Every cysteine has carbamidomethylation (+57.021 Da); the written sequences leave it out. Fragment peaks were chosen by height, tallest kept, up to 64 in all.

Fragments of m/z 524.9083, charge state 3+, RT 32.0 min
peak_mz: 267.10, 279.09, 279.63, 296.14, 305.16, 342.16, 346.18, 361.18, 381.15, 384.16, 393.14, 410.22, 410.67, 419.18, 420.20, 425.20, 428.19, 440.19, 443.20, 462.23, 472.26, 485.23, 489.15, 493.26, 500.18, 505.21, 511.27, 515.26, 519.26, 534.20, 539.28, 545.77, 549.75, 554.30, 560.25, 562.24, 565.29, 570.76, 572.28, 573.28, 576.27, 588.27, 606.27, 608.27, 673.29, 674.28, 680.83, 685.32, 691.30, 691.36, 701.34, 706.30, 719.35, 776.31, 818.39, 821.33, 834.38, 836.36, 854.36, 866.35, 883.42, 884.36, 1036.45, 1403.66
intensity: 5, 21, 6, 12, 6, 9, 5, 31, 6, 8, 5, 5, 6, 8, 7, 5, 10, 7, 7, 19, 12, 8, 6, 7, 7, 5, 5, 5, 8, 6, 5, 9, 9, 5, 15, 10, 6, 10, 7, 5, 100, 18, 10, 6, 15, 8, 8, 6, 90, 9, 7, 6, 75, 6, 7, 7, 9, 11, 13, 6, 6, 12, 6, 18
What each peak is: 279.63 -> y(6)-H2O(2+) | 296.14 -> int GHT | 342.16 -> b(3) | 361.18 -> y(3) | 393.14 -> int YDGG | 419.18 -> y(8)-NH3(2+) | 425.20 -> b(4)-H2O | 443.20 -> b(4) | 462.23 -> y(4) | 519.26 -> y(5) | 576.27 -> y(6) | 588.27 -> b(5)-H2O | 606.27 -> b(5) | 673.29 -> y(7)-H2O | 674.28 -> y(7)-NH3 | 691.30 -> y(7) | 691.36 -> a(6) | 701.34 -> b(6)-H2O | 719.35 -> b(6) | 836.36 -> y(8)-H2O | 854.36 -> y(8) | 1036.45 -> b(9)-H2O
Ranking:
* FGHTYLYDGGTGER: 99%
PTMs: none; Calculated mass: 1571.7005 Da; Matched intensity: 59%; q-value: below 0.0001; Measured neutral mass: 1571.703 Da

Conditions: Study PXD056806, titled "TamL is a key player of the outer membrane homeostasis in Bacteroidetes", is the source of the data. Sample organism: Flavobacterium johnsoniae. Conditions of this sample: medium: CYE medium. Digest: trypsin. Analysis was carried out on timsTOF Pro.